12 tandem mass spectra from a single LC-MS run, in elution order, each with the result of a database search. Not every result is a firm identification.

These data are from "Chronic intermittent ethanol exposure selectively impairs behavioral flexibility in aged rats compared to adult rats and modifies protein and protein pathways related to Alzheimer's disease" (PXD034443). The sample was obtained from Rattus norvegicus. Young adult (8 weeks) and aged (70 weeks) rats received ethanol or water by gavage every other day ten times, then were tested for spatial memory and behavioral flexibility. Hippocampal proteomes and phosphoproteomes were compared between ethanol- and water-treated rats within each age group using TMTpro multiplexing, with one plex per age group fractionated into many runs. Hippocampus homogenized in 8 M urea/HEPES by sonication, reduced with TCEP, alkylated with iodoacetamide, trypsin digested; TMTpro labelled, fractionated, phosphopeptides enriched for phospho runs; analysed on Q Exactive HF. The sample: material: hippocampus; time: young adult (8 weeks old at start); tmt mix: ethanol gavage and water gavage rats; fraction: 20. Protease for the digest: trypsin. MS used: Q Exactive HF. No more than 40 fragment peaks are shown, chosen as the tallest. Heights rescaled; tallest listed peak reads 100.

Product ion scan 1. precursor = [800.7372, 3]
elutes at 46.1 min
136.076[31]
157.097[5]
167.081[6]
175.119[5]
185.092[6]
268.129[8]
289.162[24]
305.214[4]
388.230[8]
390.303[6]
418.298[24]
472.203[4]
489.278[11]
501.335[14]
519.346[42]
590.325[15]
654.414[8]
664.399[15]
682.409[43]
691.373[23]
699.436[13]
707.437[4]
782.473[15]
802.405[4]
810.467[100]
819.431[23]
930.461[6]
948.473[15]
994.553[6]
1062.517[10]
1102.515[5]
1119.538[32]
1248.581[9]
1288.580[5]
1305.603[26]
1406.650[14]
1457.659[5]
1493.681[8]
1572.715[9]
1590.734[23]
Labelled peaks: 136.076: imm. Y | 157.097: internal-VG | 167.081: internal-PS-H2O | 175.119: y(1) | 185.092: internal-PS | 289.162: y(3) | 305.214: whole tag | 388.230: y(4) | 390.303: a(1) | 418.298: b(1) | 472.203: internal-PSTGE | 489.278: y(5) | 501.335: b(2)-H2O | 519.346: b(2) | 590.325: y(6) | 654.414: a(3) | 664.399: b(3)-H2O | 682.409: b(3) | 691.373: y(7) | 782.473: a(4) | 802.405: y(8)-NH3 | 810.467: b(4) | 819.431: y(8) | 930.461: y(9)-H2O | 948.473: y(9) | 994.553: b(6) | 1062.517: y(10) | 1102.515: y(11)-NH3 | 1119.538: y(11) | 1248.581: y(12) | 1288.580: y(13)-NH3 | 1305.603: y(13) | 1406.650: y(14) | 1493.681: y(15) | 1572.715: y(16)-H2O | 1590.734: y(16)
Match: [TMTpro]-ITYQPSTGEGNEQTTTVGGR
Probability: 99%
Calculated mass: 2399.1889 Da; Explained intensity: 95%; Protein match: Collagen type XII alpha 1 chain (Col12a1, A0A0G2KAJ7); Position in protein: 1787-1806; Organism: Rattus norvegicus

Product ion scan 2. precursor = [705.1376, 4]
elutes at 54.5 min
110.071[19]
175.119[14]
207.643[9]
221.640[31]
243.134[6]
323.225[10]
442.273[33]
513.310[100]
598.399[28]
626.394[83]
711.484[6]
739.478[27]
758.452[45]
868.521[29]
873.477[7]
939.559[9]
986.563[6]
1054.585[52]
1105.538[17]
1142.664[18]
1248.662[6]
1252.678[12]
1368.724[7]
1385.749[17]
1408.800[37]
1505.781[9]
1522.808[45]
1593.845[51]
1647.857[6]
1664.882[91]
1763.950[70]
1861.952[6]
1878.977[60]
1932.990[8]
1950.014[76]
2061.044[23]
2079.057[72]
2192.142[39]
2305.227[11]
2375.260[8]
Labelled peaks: 110.071: imm. H | 175.119: y(1) | 221.640: b(1)++ | 243.134: internal-LE | 442.273: b(1) | 513.310: b(2) | 598.399: a(3) | 626.394: b(3) | 711.484: a(4) | 739.478: b(4) | 758.452: y(7) | 868.521: b(5) | 873.477: y(8) | 939.559: b(6) | 986.563: y(9) | 1054.585: b(7) | 1142.664: y(10) | 1368.724: y(12)-NH3 | 1385.749: y(12) | 1505.781: y(13)-NH3 | 1522.808: y(13) | 1593.845: y(14) | 1647.857: y(15)-NH3 | 1664.882: y(15) | 1763.950: y(16) | 1861.952: y(17)-NH3 | 1878.977: y(17) | 1932.990: y(18)-NH3 | 1950.014: y(18) | 2061.044: y(19)-H2O | 2079.057: y(19) | 2192.142: y(20) | 2305.227: y(21)
Match: [TMTpro]-HALLEADVAAHQDRIDGITIQAR
Probability: 99%
Calculated mass: 2816.5218 Da; Explained intensity: 92%

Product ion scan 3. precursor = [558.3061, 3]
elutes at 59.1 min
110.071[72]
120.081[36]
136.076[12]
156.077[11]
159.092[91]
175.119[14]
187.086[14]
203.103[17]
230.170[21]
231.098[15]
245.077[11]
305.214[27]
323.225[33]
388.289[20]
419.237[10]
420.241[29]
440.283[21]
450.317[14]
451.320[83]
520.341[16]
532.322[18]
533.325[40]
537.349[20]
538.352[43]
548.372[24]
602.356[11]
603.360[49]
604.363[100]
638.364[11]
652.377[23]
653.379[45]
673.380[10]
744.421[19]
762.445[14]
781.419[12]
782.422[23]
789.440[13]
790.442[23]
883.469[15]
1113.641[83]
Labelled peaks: 159.092: imm. W | 203.103: internal-TE-CO | 231.098: internal-TE | 245.077: internal-ED | 305.214: whole tag | 420.241: b(1) | 451.320: y(1) | 520.341: y(2)-H2O | 533.325: b(2) | 538.352: y(2) | 604.363: b(3) | 653.379: y(3) | 762.445: a(4) | 782.422: y(4) | 790.442: b(4) | 883.469: y(5)
Match: [TMTpro]-DIAWTEDSK[TMTpro]
Probability: 99%
Calculated mass: 1671.8965 Da; Explained intensity: 51%; Protein match: WD repeat-containing protein 1 (Wdr1, Q5RKI0); Position in protein: 107-115; Organism: Rattus norvegicus

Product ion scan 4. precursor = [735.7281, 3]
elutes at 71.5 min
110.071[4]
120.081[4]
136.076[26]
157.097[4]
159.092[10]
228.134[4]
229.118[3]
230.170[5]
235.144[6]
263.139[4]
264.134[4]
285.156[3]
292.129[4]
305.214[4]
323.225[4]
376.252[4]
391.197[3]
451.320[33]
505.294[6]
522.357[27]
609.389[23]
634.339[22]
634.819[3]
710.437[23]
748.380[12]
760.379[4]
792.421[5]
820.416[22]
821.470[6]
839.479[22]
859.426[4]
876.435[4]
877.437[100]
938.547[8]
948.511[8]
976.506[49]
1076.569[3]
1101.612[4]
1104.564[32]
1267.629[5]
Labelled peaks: 136.076: imm. Y | 157.097: internal-GV | 159.092: imm. W | 228.134: internal-VQ | 229.118: internal-VE | 235.144: internal-YV-CO | 263.139: internal-YV | 264.134: internal-QY-CO | 285.156: internal-GVQ | 292.129: internal-QY | 305.214: whole tag | 376.252: b(1) | 391.197: internal-VQY | 451.320: y(1) | 505.294: b(2) | 522.357: y(2) | 609.389: y(3) | 634.339: b(3) | 710.437: y(4) | 792.421: a(4) | 820.416: b(4) | 821.470: y(5)-H2O | 839.479: y(5) | 859.426: b(5)-H2O | 877.437: b(5) | 938.547: y(6) | 948.511: a(6) | 976.506: b(6) | 1076.569: a(7) | 1101.612: y(7) | 1104.564: b(7) | 1267.629: b(8)
Match: [TMTpro]-AEEWGVQYVETSAK[TMTpro]
Probability: 99%
Calculated mass: 2204.1610 Da; Explained intensity: 92%; Protein match: Ras-related protein Ral-B (Ralb, P36860); Position in protein: 147-160; Organism: Rattus norvegicus

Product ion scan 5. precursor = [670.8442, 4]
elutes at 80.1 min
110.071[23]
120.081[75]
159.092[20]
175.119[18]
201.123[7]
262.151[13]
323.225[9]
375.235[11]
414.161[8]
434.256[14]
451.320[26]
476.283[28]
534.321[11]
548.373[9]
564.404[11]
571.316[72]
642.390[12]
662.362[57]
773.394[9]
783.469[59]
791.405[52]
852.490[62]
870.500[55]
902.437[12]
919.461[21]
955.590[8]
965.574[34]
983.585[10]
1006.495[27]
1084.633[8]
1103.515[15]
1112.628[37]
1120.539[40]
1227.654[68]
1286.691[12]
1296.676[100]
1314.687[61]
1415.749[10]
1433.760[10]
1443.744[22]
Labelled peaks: 110.071: imm. H | 120.081: imm. F | 159.092: imm. W | 175.119: y(1) | 201.123: internal-IS | 262.151: y(2) | 375.235: y(3) | 434.256: b(1) | 476.283: y(4) | 571.316: b(2) | 642.390: a(3) | 662.362: y(5) | 773.394: y(6)-H2O | 783.469: b(4) | 791.405: y(6) | 852.490: b(5)-H2O | 870.500: b(5) | 902.437: y(7)-NH3 | 919.461: y(7) | 955.590: a(6) | 965.574: b(6)-H2O | 983.585: b(6) | 1006.495: y(8) | 1084.633: a(7) | 1103.515: y(9)-NH3 | 1112.628: b(7) | 1120.539: y(9) | 1227.654: b(8) | 1286.691: a(9) | 1296.676: b(9)-H2O | 1314.687: b(9) | 1443.744: b(10)-H2O
Match: [TMTpro]-EHVISIEDSFVNSQEWTLSR
Probability: 99%
Calculated mass: 2679.3465 Da; Explained intensity: 92%; Protein match: Arf-GAP with GTPase, ANK repeat and PH domain-containing protein 3 (Agap3, A0A0G2K2D4); Position in protein: 103-122; Organism: Rattus norvegicus

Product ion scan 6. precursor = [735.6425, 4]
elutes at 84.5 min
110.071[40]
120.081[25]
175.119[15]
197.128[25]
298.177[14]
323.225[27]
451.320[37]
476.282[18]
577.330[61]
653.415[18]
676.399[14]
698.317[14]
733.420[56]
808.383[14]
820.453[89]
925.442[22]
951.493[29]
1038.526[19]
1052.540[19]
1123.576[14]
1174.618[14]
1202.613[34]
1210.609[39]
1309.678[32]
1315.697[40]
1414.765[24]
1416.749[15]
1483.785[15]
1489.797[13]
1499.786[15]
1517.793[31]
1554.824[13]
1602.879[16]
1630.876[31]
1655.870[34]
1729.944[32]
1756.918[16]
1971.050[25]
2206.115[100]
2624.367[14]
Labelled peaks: 110.071: imm. H | 175.119: y(1) | 476.282: y(4) | 577.330: y(5) | 676.399: y(6) | 733.420: y(7) | 820.453: y(8) | 951.493: y(9) | 1052.540: y(10) | 1123.576: y(11) | 1210.609: y(12) | 1309.678: y(13) | 1489.797: a(11) | 1499.786: b(11)-H2O | 1517.793: b(11) | 1602.879: a(12) | 1630.876: b(12) | 1729.944: b(13) | 1971.050: b(16)-H2O
Match: [TMTpro]-LTTPTYGDLNHLVSATMSGVTTSLR
Probability: 99%
Calculated mass: 2938.5395 Da; Explained intensity: 52%; Protein match: Tubulin beta chain (Tubb6, A6IXU7); Position in protein: 217-241; Organism: Rattus norvegicus

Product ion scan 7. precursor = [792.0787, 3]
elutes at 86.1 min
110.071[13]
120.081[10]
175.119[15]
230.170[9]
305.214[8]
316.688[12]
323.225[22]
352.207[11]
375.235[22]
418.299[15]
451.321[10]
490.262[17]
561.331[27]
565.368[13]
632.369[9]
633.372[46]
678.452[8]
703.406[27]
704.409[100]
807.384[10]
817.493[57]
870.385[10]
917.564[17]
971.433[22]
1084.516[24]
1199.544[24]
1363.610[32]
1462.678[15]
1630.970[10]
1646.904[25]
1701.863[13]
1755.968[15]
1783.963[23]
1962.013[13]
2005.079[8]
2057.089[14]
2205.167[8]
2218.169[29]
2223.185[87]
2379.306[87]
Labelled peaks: 120.081: imm. F | 175.119: y(1) | 305.214: whole tag | 561.331: b(3) | 632.369: b(4) | 703.406: b(5)
Match: [TMTpro]-GAQAAIVVYDITNEESFSR
Probability: 60%
Close rivals: other (prob. 40%)

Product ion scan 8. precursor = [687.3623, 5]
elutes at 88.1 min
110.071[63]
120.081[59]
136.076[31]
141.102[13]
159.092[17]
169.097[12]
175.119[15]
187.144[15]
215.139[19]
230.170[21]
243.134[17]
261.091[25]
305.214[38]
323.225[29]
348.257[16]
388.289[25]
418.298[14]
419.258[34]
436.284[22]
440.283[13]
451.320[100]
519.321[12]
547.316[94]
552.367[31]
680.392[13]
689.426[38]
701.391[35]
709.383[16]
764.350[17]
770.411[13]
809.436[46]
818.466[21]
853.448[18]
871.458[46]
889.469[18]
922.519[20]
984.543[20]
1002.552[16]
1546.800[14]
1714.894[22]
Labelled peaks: 110.071: imm. H | 141.102: internal-PA-CO | 169.097: internal-PA | 187.144: internal-TL-CO | 215.139: internal-TL | 243.134: internal-EI | 261.091: internal-ME | 305.214: whole tag | 419.258: b(1) | 451.320: y(1) | 519.321: a(2) | 547.316: b(2) | 552.367: y(2) | 689.426: y(3) | 701.391: b(4) | 770.411: b(5)-H2O | 818.466: y(4) | 871.458: b(6)-H2O | 889.469: b(6) | 984.543: b(7)-H2O | 1002.552: b(7) | 1546.800: y(10) | 1714.894: y(12)
Match: [TMTpro]-NQPGSTLMEILETPATEQQELEHTK[TMTpro]
Probability: 99%
Calculated mass: 3431.7739 Da; Explained intensity: 65%; Protein match: IQ motif containing GTPase activating protein 2 (Iqgap2, A0A8I6AM38); Position in protein: 1313-1337; Organism: Rattus norvegicus

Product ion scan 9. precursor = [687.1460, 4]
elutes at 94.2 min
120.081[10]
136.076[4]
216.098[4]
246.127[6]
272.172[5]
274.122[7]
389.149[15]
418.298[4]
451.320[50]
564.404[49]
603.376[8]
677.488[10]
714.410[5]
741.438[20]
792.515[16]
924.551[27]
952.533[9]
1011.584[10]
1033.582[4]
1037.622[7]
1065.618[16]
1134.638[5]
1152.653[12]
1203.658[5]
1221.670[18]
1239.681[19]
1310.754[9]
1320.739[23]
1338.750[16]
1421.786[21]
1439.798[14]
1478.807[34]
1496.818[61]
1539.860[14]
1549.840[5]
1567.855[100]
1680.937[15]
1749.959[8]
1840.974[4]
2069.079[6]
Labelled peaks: 246.127: internal-IC[Carbamidomethyl]-CO | 274.122: internal-IC[Carbamidomethyl] | 389.149: internal-C[Carbamidomethyl]LD | 418.298: b(1) | 451.320: y(1) | 564.404: y(2) | 677.488: y(3) | 741.438: b(3) | 792.515: y(4) | 952.533: b(5) | 1037.622: a(6) | 1065.618: b(6) | 1134.638: b(7)-H2O | 1152.653: b(7) | 1221.670: b(8)-H2O | 1239.681: b(8) | 1310.754: a(9) | 1320.739: b(9)-H2O | 1338.750: b(9) | 1421.786: b(10)-H2O | 1439.798: b(10) | 1478.807: b(11)-H2O | 1496.818: b(11) | 1539.860: a(12) | 1549.840: b(12)-H2O | 1567.855: b(12) | 1680.937: b(13) | 1840.974: b(14) | 2069.079: b(16)
Match: [TMTpro]-IWHPNISSVTGAIC[Carbamidomethyl]LDILK[TMTpro]
Probability: 99%
Calculated mass: 2744.5544 Da; Explained intensity: 87%; Protein match: Ubiquitin-conjugating enzyme E2 K (Ube2k, A0A8I6A356); Position in protein: 150-168; Organism: Rattus norvegicus

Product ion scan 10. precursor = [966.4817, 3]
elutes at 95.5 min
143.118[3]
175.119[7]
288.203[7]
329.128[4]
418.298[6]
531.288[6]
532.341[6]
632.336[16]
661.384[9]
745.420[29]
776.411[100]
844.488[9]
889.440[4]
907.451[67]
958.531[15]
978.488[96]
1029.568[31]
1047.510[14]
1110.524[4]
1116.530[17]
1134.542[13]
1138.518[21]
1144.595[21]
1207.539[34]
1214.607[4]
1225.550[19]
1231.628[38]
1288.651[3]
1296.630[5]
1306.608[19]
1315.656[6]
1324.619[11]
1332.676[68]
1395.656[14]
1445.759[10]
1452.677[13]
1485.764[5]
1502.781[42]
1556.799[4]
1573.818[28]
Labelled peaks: 175.119: y(1) | 288.203: y(2) | 418.298: b(1) | 531.288: y(4) | 532.341: b(2) | 632.336: y(5) | 661.384: b(3) | 745.420: y(6) | 776.411: b(4) | 844.488: y(7) | 889.440: b(5)-H2O | 907.451: b(5) | 958.531: y(8) | 978.488: b(6) | 1029.568: y(9) | 1110.524: y(21)-NH3++ | 1138.518: b(7) | 1144.595: y(10) | 1207.539: b(8)-H2O | 1214.607: y(11)-NH3 | 1225.550: b(8) | 1231.628: y(11) | 1296.630: a(9) | 1306.608: b(9)-H2O | 1315.656: y(12)-NH3 | 1324.619: b(9) | 1332.676: y(12) | 1395.656: b(10) | 1445.759: y(13) | 1452.677: b(11) | 1485.764: y(14)-NH3 | 1502.781: y(14) | 1556.799: y(15)-NH3 | 1573.818: y(15)
Match: [TMTpro]-LNEDMAC[Carbamidomethyl]SVAGITSDANVLTNELR
Probability: 99%
Calculated mass: 2896.4231 Da; Explained intensity: 93%; Protein match: Proteasome subunit alpha type-4 (Psma4, P21670); Position in protein: 68-91; Organism: Rattus norvegicus

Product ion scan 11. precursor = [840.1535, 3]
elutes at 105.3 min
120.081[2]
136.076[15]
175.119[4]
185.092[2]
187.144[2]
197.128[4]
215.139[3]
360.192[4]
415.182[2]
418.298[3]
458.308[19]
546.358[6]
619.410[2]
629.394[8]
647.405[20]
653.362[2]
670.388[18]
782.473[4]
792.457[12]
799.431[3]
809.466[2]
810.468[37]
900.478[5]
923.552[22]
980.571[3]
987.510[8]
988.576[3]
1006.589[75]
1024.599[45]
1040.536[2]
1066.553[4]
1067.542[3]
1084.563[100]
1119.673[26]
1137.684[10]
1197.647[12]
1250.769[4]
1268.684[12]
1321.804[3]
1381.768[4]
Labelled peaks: 136.076: imm. Y | 175.119: y(1) | 185.092: internal-PS | 187.144: internal-IT-CO | 197.128: internal-IT-H2O | 215.139: internal-IT | 415.182: internal-PSTE | 418.298: b(1) | 458.308: y(4) | 546.358: b(2) | 619.410: a(3) | 629.394: b(3)-H2O | 647.405: b(3) | 653.362: y(6)-NH3 | 670.388: y(6) | 782.473: a(4) | 792.457: b(4)-H2O | 799.431: y(7) | 810.468: b(4) | 900.478: y(8) | 923.552: b(5) | 987.510: y(9) | 1006.589: b(6)-H2O | 1024.599: b(6) | 1066.553: y(10)-H2O | 1067.542: y(10)-NH3 | 1084.563: y(10) | 1119.673: b(7)-H2O | 1137.684: b(7) | 1197.647: y(11) | 1250.769: b(8) | 1268.684: y(12) | 1321.804: b(9) | 1381.768: y(13)
Match: [TMTpro]-LQTYITLLALPSTEPDGLLR
Probability: 99%
Calculated mass: 2517.4379 Da; Explained intensity: 97%; Protein match: Protein phosphatase 1 regulatory subunit 21 (Ppp1r21, F1LYZ8); Position in protein: 398-417; Organism: Rattus norvegicus

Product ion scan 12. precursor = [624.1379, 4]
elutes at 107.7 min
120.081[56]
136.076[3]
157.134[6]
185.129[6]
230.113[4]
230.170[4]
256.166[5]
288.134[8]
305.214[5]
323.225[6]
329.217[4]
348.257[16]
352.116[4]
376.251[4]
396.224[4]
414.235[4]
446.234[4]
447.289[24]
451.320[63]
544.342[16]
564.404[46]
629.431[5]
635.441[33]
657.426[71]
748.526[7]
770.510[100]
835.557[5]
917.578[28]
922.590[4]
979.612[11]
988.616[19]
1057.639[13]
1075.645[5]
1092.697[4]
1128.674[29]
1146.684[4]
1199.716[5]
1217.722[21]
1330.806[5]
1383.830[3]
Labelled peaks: 120.081: imm. F | 157.134: internal-AL-CO | 185.129: internal-AL | 230.113: internal-ASA | 256.166: internal-AAL | 305.214: whole tag | 348.257: a(1) | 376.251: b(1) | 447.289: b(2) | 451.320: y(1) | 544.342: b(3) | 564.404: y(2) | 629.431: a(4) | 635.441: y(3) | 657.426: b(4) | 748.526: y(4) | 770.510: b(5) | 835.557: y(5) | 917.578: b(6) | 922.590: y(6) | 979.612: y(7) | 988.616: b(7) | 1057.639: b(8)-H2O | 1075.645: b(8) | 1092.697: y(8) | 1128.674: b(9)-H2O | 1146.684: b(9) | 1199.716: b(10)-H2O | 1217.722: b(10) | 1330.806: b(11) | 1383.830: b(12)-H2O
Match: [TMTpro]-AAPILFASAALALGSSLALK[TMTpro]
Probability: 99%
Calculated mass: 2492.5227 Da; Explained intensity: 94%; Protein match: Synaptic vesicle glycoprotein 2A (Sv2a, Q02563); Position in protein: 713-732; Organism: Rattus norvegicus